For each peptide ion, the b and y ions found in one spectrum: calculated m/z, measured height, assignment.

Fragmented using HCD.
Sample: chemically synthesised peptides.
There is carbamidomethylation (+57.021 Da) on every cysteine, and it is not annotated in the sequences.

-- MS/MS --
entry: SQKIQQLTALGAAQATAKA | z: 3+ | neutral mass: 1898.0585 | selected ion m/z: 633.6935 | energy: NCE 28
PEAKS
145.097 2 "y_3++"
216.098 12 "b_2"
218.150 9 "y_2"
289.187 6 "y_3"
293.171 1 "b_5++"
295.169 2 "y_6++"
330.687 3 "y_7++"
344.193 6 "b_3"
357.201 9 "b_6++"
366.206 1 "y_8++"
390.235 9 "y_4"
394.717 2 "y_9++"
413.743 10 "b_7++"
451.259 12 "y_10++"
457.277 5 "b_4"
461.272 12 "y_5"
464.267 21 "b_8++"
486.777 2 "y_11++"
499.785 27 "b_9++"
537.301 1 "y_12++"
556.327 11 "b_10++"
584.838 9 "b_11++"
585.336 11 "b_5"
589.330 13 "y_6"
620.356 5 "b_12++"
655.875 2 "b_13++"
657.872 1 "y_14++"
660.367 24 "y_7"
713.394 13 "b_6"
719.904 1 "b_14++"
731.405 19 "y_8"
755.423 4 "b_15++"
788.426 100 "y_9"
805.947 1 "b_16++"
826.478 8 "b_7"
841.465 2 "b_17++"
842.491 3 "y_17++"
901.510 22 "y_10"
927.526 4 "b_8"
972.547 15 "y_11"
998.563 16 "b_9"
1073.595 11 "y_12"
1111.647 3 "b_10"
1168.668 1 "b_11"
1186.679 1 "y_13"
1239.706 1 "b_12"
1310.743 1 "b_13"

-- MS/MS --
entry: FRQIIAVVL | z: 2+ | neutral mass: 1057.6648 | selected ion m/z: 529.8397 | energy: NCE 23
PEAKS
132.102 8 "y_1"
231.170 33 "y_2"
304.177 1 "b_2"
330.239 2 "y_3"
365.224 14 "b_6++"
414.758 39 "b_7++"
464.292 14 "b_8++"
545.319 2 "b_4"
658.404 6 "b_5"
729.441 25 "b_6"
828.509 100 "b_7"
927.577 21 "b_8"

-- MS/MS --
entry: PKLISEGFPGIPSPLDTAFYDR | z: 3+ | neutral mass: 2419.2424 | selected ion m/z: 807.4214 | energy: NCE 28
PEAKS
175.119 5 "y_1"
226.155 5 "b_2"
290.146 2 "y_2"
339.239 2 "b_3"
436.747 1 "b_8++"
452.323 5 "b_4"
453.209 4 "y_3"
485.274 1 "b_9++"
513.785 11 "b_10++"
539.355 2 "b_5"
549.267 92 "y_9++"
570.327 9 "b_11++"
592.783 10 "y_10++"
600.278 10 "y_4"
618.853 1 "b_12++"
641.309 100 "y_11++"
662.369 2 "b_13++"
668.398 4 "b_6"
671.315 8 "y_5"
697.851 2 "y_12++"
725.419 3 "b_7"
767.437 1 "b_15++"
772.362 15 "y_6"
774.888 12 "y_14++"
824.951 1 "b_16++"
872.488 31 "b_8"
887.389 21 "y_7"
969.540 1 "b_9"
1000.473 7 "y_8"
1026.562 37 "b_10"
1097.526 38 "y_9"
1139.646 72 "b_11"
1184.558 12 "y_10"
1281.611 67 "y_11"
1323.731 5 "b_13"
1451.717 1 "y_13"
1548.769 1 "y_14"

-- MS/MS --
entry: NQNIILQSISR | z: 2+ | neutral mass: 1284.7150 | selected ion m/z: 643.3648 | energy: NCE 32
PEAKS
175.119 14 "y_1"
243.109 52 "b_2"
262.151 15 "y_2"
357.152 31 "b_3"
375.235 5 "y_3"
462.267 11 "y_4"
470.236 23 "b_4"
590.326 30 "y_5"
703.410 74 "y_6"
816.494 100 "y_7"
929.578 34 "y_8"
1043.621 62 "y_9"

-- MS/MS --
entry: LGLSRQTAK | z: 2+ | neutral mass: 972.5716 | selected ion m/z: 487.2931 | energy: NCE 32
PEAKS
147.113 100 "y_1"
171.113 23 "b_2"
218.150 23 "y_2"
402.240 28 "y_7++"
430.751 56 "y_8++"
603.357 10 "y_5"
655.389 7 "b_6"
690.389 31 "y_6"
756.436 15 "b_7"
803.473 13 "y_7"
827.473 42 "b_8"
860.495 54 "y_8"

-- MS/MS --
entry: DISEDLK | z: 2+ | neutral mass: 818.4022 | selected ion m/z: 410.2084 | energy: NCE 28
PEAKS
147.113 7 "y_1"
229.118 10 "b_2"
260.197 21 "y_2"
296.153 1 "y_5++"
316.150 1 "b_3"
352.695 1 "y_6++"
375.224 8 "y_3"
445.193 3 "b_4"
504.266 4 "y_4"
591.298 100 "y_5"
704.383 1 "y_6"

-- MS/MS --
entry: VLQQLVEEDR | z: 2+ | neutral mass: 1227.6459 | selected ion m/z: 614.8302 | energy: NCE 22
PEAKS
175.119 6 "y_1"
213.160 38 "b_2"
290.146 11 "y_2"
341.218 37 "b_3"
380.695 2 "y_6++"
419.188 16 "y_3"
444.725 1 "y_7++"
469.277 21 "b_4"
508.754 100 "y_8++"
548.231 67 "y_4"
565.296 28 "y_9++"
582.361 34 "b_5"
647.299 76 "y_5"
681.429 15 "b_6"
760.384 46 "y_6"
810.472 4 "b_7"
888.442 65 "y_7"
939.515 2 "b_8"
1016.501 48 "y_8"
1054.542 2 "b_9"
1129.585 4 "y_9"

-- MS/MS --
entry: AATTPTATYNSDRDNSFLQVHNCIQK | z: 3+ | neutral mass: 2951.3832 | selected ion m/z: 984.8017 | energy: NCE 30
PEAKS
143.081 11 "b_2"
147.113 2 "y_1"
244.129 14 "b_3"
275.171 4 "y_2"
345.177 5 "b_4"
400.198 4 "y_6++"
548.286 5 "y_4"
662.329 11 "y_5"
799.388 21 "y_6"
879.939 5 "y_14++"
898.456 14 "y_7"
937.452 7 "y_15++"
1026.515 8 "y_8"
1037.990 5 "y_17++"
1119.521 8 "y_18++"
1139.599 4 "y_9"
1170.045 14 "y_19++"
1205.564 12 "y_20++"
1256.088 13 "y_21++"
1286.667 2 "y_10"
1304.614 100 "y_22++"
1355.138 7 "y_23++"
1405.662 4 "y_24++"
1487.742 3 "y_12"

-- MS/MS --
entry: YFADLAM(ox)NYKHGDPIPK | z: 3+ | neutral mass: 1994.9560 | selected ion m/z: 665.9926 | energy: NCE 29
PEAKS
147.113 32 "y_1"
244.166 94 "y_2"
311.139 38 "b_2"
382.176 5 "b_3"
454.302 43 "y_4"
497.203 6 "b_4"
626.351 6 "y_6"
658.327 6 "y_11++"
693.845 22 "y_12++"
750.387 23 "y_13++"
771.838 10 "b_13++"
807.901 29 "y_14++"
843.419 100 "y_15++"
876.906 14 "b_15++"
916.954 20 "y_16++"
925.433 8 "b_16++"
1233.561 8 "b_10"

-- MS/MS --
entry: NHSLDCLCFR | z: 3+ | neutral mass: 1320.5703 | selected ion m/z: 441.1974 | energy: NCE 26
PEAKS
175.119 8 "y_1"
241.613 7 "y_3++"
252.109 9 "b_2"
284.130 5 "b_5++"
298.155 4 "y_4++"
322.187 19 "y_2"
339.141 5 "b_3"
364.145 5 "b_6++"
378.170 3 "y_5++"
420.687 1 "b_7++"
452.225 8 "b_4"
482.218 100 "y_3"
567.252 23 "b_5"
595.302 30 "y_4"
727.283 32 "b_6"
755.333 6 "y_5"
840.367 3 "b_7"

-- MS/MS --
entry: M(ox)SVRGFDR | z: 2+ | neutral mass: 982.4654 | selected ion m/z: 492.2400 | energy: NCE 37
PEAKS
175.119 100 "y_1"
235.075 4 "b_2"
290.146 5 "y_2"
334.143 2 "b_3"
375.206 9 "y_6++"
418.722 18 "y_7++"
437.214 5 "y_3"
494.236 41 "y_4"
809.361 7 "b_7"

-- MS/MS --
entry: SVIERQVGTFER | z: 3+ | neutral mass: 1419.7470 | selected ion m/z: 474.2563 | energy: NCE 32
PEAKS
175.119 9 "y_1"
187.108 8 "b_2"
226.119 1 "y_3++"
300.192 1 "b_3"
304.162 1 "y_2"
451.230 2 "y_3"
496.767 8 "y_8++"
552.278 7 "y_4"
561.289 18 "y_9++"
585.336 1 "b_5"
609.299 18 "y_5"
617.831 100 "y_10++"
667.365 3 "y_11++"
708.367 3 "y_6"
713.394 2 "b_6"
836.426 3 "y_7"
869.484 1 "b_8"

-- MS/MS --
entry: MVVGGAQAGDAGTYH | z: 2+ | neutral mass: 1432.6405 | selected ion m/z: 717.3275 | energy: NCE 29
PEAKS
156.077 70 "y_1"
231.116 100 "b_2"
319.140 17 "y_2"
330.185 13 "b_3"
387.206 6 "b_4"
420.188 7 "y_3"
477.209 16 "y_4"
515.265 42 "b_6"
548.246 34 "y_5"
552.739 5 "y_12++"
602.273 28 "y_13++"
643.323 6 "b_7"
663.273 10 "y_6"
720.295 51 "y_7"
791.332 54 "y_8"
919.390 16 "y_9"
990.428 15 "y_10"
1047.449 24 "y_11"
1104.470 83 "y_12"
1203.539 42 "y_13"